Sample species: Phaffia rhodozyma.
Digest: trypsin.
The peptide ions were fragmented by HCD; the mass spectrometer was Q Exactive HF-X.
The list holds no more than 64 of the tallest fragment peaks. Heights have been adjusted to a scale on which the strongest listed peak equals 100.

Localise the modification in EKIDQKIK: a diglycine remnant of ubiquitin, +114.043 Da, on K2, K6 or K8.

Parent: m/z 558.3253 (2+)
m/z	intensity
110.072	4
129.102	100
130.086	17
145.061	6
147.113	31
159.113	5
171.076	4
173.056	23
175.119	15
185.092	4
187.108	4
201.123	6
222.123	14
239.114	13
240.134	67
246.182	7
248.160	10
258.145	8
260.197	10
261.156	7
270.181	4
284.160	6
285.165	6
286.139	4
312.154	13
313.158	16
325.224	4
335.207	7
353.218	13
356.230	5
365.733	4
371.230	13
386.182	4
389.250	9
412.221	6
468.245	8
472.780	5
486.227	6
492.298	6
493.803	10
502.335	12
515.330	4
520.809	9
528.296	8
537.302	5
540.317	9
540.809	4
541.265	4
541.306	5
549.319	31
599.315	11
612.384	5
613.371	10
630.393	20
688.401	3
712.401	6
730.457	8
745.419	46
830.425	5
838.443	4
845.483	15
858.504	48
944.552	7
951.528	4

The modification must be on K6, not on K8, to fit y1 at 147.113 and y2 at 260.197. What is seen for y4 at 630.393, y5 at 745.419 and y6 at 858.504 fits K6 and does not fit K2. Result: site K6, EKIDQK(+114.04)IK.

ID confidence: secure
Identified fragments: 129.10 [y1-H2O] | 240.13 [b2-H2O] | 858.50 [y6] | 745.42 [y5] | 549.32 [prec-H2O²⁺] | 147.11 [y1] | 630.39 [y4] | 130.09 [y1-NH3] | 353.22 [b3-H2O] | 371.23 [b3] | 502.34 [y3] | 599.32 [int IDQK(+114.04)] | 260.20 [y2] | 493.80 [y7²⁺] | 613.37 [y4-NH3] | 468.25 [b4-H2O] | 258.15 [b2] | 486.23 [int DQK(+114.04)] | 356.23 [int K(+114.04)I] | 612.38 [y4-H2O] | 951.53 [b7-H2O] | 838.44 [b6-H2O]